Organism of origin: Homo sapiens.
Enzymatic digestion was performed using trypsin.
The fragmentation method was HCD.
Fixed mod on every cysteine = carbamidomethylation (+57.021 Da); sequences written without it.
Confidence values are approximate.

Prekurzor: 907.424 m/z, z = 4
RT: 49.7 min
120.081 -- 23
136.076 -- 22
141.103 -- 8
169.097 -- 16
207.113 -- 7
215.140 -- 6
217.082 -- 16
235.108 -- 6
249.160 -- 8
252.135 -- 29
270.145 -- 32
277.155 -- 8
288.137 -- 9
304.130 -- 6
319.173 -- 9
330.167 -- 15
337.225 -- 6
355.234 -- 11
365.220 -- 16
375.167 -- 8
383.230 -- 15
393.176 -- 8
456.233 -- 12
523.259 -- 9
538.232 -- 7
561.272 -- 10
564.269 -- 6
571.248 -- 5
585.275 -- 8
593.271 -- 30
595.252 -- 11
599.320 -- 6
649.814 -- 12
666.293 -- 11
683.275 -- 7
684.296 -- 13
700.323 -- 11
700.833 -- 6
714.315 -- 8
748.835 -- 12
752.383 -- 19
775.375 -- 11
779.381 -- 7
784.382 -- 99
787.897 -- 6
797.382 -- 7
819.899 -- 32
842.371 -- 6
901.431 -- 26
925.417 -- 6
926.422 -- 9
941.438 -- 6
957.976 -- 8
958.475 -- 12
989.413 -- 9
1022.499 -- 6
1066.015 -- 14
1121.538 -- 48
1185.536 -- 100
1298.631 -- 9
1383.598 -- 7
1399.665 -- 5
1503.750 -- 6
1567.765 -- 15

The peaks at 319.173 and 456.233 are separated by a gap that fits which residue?
It works out to 137.060, which fits histidine (H) (residue mass 137.059).

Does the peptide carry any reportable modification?
Yes. To report: oxidation on M26.

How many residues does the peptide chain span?
33 residues in total.

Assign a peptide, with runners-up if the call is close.
ASFSYGALENNDNISEIYAPATLPVM[Oxidation]QEEHGSR
Match confidence: near certain, 99%

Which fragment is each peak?
1185.536 (y10+), 784.382 (y14++), 1121.538 (y10-CH4SO+), 270.145 (int. PAT), 819.899 (y15++), 593.271 (y10++), 252.135 (int. PAT-H2O), 901.431 (y16++), 120.081 (imm. F), 136.076 (imm. Y), 752.383 (y14-CH4SO++), 217.082 (int. SE), 169.097 (int. AP), 383.230 (int. PATL), 1567.765 (y14+), 330.167 (int. ISE), 1066.015 (y19++), 684.296 (b7+), 649.814 (y11++), 456.233 (y4+), 958.475 (y17++ M+1), 775.375 (y14-H2O++), 666.293 (b7-H2O+), 595.252 (b6-H2O+), 561.272 (y10-CH4SO++), 1298.631 (y11+), 319.173 (y3+), 989.413 (y8+), 288.137 (b3-H2O+), 523.259 (y14+++), 926.422 (b9+), 585.275 (y5+), 141.103 (int. AP-CO), 277.155 (int. IY), 714.315 (y6+), 393.176 (b4+), 249.160 (int. IY-CO), 957.976 (y17++), 375.167 (b4-H2O+), 538.232 (b5-H2O+), 1383.598 (b13+), 779.381 (b8-H2O+), 207.113 (int. SF-CO), 797.382 (b8+), 842.371 (y7+), 925.417 (y8-CH4SO+), 235.108 (int. SF), 1503.750 (y14-CH4SO+), 215.140 (int. TL), 787.897 (y15-CH4SO++), 1022.499 (y18++), 1399.665 (y12+)

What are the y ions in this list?
y3, y4, y5, y6, y7, y8, y10, y11, y12, y14, y15, y16, y17, y18 and y19.